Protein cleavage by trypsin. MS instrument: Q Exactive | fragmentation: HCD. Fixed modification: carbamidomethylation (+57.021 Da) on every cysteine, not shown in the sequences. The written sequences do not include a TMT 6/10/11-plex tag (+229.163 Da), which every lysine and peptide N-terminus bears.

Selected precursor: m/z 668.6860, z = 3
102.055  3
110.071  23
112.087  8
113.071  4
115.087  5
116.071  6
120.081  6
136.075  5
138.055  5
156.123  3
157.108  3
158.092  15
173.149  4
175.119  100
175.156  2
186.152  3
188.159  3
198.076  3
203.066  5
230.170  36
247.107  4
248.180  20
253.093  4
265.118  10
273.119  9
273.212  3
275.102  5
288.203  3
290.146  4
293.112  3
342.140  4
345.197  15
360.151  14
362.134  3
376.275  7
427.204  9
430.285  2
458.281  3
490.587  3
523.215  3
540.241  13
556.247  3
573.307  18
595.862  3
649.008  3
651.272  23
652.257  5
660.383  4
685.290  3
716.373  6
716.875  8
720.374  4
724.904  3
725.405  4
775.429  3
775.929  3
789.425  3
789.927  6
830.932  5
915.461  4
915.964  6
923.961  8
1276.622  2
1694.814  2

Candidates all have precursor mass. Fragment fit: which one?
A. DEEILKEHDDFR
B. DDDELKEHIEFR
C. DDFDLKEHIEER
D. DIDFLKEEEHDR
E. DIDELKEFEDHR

Selected: D, DIDFLKEEEHDR. Count the b and y ions that match: 4 for A, 3 for B, 3 for C, 15 for D and 10 for E.

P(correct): 0.99
Labelled peaks:
ion	m/z
y1	175.119
y2	290.146
y3	427.204
y4	556.247
y5	685.290
y9++	716.373
b1	345.197
b2	458.281
b3	573.307
b4	720.374
b6++	595.862
b7++	660.383
b8++	724.904
b9++	789.425
b11++	915.461
y1-H2O	157.108
y1-NH3	158.092
y2-NH3	273.119
a2	430.285
internal-HD	253.093
E immonium	102.055
H immonium	110.071
R-NH3 immonium	112.087
F immonium	120.081
whole tag	230.170
y9++ isotope	716.875
b8++ isotope	725.405
b9++ isotope	789.927
b11++ isotope	915.964